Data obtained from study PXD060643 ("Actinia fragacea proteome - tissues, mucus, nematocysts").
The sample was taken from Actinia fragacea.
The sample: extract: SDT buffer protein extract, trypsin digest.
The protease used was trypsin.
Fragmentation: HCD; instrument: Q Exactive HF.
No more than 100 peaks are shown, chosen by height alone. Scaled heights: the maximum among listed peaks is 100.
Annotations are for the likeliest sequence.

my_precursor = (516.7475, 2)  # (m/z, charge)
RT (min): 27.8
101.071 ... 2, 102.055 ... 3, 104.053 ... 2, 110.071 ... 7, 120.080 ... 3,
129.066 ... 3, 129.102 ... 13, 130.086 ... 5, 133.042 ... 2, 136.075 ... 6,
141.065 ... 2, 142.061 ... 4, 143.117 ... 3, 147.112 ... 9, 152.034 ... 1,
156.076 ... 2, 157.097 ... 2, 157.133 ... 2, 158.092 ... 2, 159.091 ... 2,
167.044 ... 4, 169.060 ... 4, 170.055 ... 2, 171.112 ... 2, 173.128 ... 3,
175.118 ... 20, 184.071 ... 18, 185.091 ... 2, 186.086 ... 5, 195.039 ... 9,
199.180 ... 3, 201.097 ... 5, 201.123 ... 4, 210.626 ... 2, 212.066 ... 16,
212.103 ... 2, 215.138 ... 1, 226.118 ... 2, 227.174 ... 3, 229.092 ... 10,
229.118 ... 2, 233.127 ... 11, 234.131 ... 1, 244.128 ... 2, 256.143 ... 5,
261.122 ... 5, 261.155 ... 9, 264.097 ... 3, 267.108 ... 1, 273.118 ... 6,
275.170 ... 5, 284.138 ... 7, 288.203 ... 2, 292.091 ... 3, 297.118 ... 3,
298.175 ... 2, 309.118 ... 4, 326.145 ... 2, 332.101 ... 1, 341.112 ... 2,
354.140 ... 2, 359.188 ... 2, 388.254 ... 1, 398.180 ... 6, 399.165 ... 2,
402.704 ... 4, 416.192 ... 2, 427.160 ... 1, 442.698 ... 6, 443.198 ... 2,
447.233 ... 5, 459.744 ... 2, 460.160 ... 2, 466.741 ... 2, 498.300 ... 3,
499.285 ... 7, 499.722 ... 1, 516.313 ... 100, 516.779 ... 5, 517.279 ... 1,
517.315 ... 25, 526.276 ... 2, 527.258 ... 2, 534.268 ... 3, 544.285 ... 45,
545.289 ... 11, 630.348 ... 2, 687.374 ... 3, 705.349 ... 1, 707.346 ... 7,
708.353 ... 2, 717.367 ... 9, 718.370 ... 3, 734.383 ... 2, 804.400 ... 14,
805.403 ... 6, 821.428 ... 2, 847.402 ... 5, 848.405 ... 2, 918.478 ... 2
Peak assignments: 147.112 (y1+ +K); 261.155 (y2+ +N); 447.233 (y3+ +W); 544.285 (y4+ +P); 707.346 (y5+ +Y); 804.400 (y6+ +P); 402.704 (y6++); 229.092 (b2+ +NN); 326.145 (b3+ +P); 129.102 (y1-H2O+); 130.086 (y1-NH3+); 244.128 (y2-NH3+); 526.276 (y4-H2O+); 527.258 (y4-NH3+); 212.066 (b2-NH3+); 309.118 (b3-NH3+); 201.097 (a2+); 398.180 (int. PWN); 136.075 (Y immonium); 159.091 (W immonium); 545.289 (y4+ isotope); 708.353 (y5+ isotope); 805.403 (y6+ isotope)
Best hit: NNPYPWNK - 0.99
Modifications: none | Theoretical neutral mass: 1031.4825 Da | Error: -2.0 ppm | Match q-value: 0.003 | Order taken from the database: none